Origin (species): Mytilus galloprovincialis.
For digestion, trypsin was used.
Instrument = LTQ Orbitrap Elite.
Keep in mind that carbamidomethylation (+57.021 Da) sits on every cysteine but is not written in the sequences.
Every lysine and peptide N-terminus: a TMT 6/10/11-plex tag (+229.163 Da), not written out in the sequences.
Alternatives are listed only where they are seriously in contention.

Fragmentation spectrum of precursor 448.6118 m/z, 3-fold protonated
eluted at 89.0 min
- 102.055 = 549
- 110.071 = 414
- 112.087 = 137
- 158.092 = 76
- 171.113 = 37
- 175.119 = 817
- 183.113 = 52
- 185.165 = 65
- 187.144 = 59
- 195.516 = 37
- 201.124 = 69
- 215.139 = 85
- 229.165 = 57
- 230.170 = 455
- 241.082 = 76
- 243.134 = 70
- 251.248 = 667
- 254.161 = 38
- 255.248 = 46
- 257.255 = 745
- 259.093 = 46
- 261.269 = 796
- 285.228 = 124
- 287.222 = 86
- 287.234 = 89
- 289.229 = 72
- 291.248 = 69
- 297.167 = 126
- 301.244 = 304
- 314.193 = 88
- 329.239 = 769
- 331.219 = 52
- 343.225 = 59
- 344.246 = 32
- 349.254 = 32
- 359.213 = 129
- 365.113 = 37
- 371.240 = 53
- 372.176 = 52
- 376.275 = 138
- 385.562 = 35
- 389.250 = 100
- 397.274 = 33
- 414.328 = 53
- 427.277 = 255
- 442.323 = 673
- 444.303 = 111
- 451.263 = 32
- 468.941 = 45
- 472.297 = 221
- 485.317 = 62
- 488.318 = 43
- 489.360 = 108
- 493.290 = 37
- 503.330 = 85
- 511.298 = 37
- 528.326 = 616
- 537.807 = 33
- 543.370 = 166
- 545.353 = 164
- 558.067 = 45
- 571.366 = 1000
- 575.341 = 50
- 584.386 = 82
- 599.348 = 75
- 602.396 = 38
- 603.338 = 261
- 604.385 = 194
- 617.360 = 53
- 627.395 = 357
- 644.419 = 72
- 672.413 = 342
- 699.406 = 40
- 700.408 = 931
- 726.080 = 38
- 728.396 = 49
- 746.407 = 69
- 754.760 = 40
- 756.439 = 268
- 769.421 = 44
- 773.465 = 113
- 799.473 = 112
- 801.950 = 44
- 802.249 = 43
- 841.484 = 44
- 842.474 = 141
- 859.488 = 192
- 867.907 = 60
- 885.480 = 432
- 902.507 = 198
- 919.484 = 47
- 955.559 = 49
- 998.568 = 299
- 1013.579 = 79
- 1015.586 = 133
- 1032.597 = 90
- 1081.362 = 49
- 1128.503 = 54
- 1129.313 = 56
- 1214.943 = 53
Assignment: VIEEVTLRR (prob. 0.99)
Modifications: only the fixed ones
Calculated monoisotopic mass: 1342.8135 Da
Mass error: +0.0 ppm
Share of listed intensity explained: 60%
Explained peaks: 175.12 is y1, 331.22 is y2, 444.30 is y3, 545.35 is y4, 644.42 is y5, 773.47 is y6, 902.51 is y7, 1015.59 is y8, 329.24 is b1, 442.32 is b2, 571.37 is b3, 700.41 is b4, 799.47 is b5, 158.09 is y1-17, 314.19 is y2-17, 427.28 is y3-17, 528.33 is y4-17, 627.40 is y5-17, 756.44 is y6-17, 885.48 is y7-17, 998.57 is y8-17, 301.24 is a1, 414.33 is a2, 543.37 is a3, 672.41 is p^2+, 183.11 is internal VT-18, 187.14 is internal TL-28, 201.12 is internal VT, 215.14 is internal TL, 241.08 is internal EE-18, 243.13 is internal IE, 259.09 is internal EE, 371.24 is internal TLR, 372.18 is internal IEE, 102.06 is imm(E), 112.09 is imm(R-17), 230.17 is cleaved tag